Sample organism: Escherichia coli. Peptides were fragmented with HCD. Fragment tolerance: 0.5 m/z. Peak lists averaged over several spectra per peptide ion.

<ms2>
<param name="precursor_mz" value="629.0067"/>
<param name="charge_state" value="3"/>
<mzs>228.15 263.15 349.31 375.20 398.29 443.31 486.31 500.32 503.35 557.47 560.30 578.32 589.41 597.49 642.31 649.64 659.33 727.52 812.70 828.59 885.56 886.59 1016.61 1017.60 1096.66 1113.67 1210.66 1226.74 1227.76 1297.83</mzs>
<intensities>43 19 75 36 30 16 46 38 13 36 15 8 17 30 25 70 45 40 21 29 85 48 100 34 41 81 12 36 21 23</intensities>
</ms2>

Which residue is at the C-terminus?
K (lysine).

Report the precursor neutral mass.
Mass (neutral) 1883.998 Da, computed as (m/z − 1.00728) × 3.

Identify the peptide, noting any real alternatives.
NM[+15.9949]INVALNNGTL[+6.0201]QHPVK (99%)

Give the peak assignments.
y8 = 885.56, y10 = 1113.67, y12^2 = 649.64, y8 isotope = 886.59, b6 = 659.33, y2-H2O = 228.15, y6 = 727.52, y9^2 = 500.32, y10^2 = 557.47, b3 = 375.20, y11 = 1226.74, y7 = 828.59, b6-NH3 = 642.31, y12 = 1297.83, y15^2 = 812.70, y11 isotope = 1227.76, y8^2 = 443.31, a5 = 560.30

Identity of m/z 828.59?
Identity of m/z 828.59: y7 - the last 7 residues (TLQHPVK), charge 1+.

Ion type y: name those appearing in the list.
y6, y7, y8, y9, y10, y11, y12 and y15.

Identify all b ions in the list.
b3 and b6.